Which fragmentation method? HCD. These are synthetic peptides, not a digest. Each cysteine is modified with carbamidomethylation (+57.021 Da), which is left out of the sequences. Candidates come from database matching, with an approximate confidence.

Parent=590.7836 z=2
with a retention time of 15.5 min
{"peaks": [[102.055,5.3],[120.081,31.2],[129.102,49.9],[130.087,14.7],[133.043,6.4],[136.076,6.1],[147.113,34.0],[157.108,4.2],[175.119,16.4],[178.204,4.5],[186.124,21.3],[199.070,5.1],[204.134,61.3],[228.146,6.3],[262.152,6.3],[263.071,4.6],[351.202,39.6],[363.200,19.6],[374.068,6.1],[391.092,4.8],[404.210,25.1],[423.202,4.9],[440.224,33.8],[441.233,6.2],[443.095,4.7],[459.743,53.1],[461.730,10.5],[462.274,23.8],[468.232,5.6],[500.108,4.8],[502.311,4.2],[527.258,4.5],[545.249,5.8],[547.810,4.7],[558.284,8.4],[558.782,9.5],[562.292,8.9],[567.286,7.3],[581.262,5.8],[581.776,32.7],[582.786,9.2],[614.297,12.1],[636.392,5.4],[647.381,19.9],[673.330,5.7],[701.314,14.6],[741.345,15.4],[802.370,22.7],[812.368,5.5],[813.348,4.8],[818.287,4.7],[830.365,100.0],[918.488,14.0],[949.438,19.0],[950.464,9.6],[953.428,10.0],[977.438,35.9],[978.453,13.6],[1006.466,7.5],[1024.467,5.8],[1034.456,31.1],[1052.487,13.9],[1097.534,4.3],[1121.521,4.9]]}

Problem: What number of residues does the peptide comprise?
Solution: It has 11 residues.

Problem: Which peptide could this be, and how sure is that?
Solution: RAPDSSSEFGK
Match probability: 99%
Other contenders: none close

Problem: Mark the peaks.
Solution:
- imm E, 102.055
- imm F, 120.081
- y1-H2O, 129.102
- y1-NH3, 130.087
- y1, 147.113
- y2-H2O, 186.124
- y2, 204.134
- b2, 228.146
- y3, 351.202
- b4-NH3, 423.202
- b4, 440.224
- b5, 527.258
- y5, 567.286
- parent-H2O²⁺, 581.776
- b6, 614.297
- a7, 673.330
- b7, 701.314
- y7, 741.345
- a8, 802.370
- b8-H2O, 812.368
- b8-NH3, 813.348
- b8, 830.365
- a9, 949.438
- y9, 953.428
- b9, 977.438
- y10-H2O, 1006.466
- y10, 1024.467
- b10, 1034.456

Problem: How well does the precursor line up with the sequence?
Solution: Using the theoretical m/z of 590.7833, one obtains an error of +0.5 ppm.

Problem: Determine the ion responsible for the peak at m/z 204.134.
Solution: m/z 204.134 is identified as y2, representing the last 2 residues (GK), charge 1+.

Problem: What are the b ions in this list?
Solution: b2, b4, b5, b6, b7, b8, b9 and b10.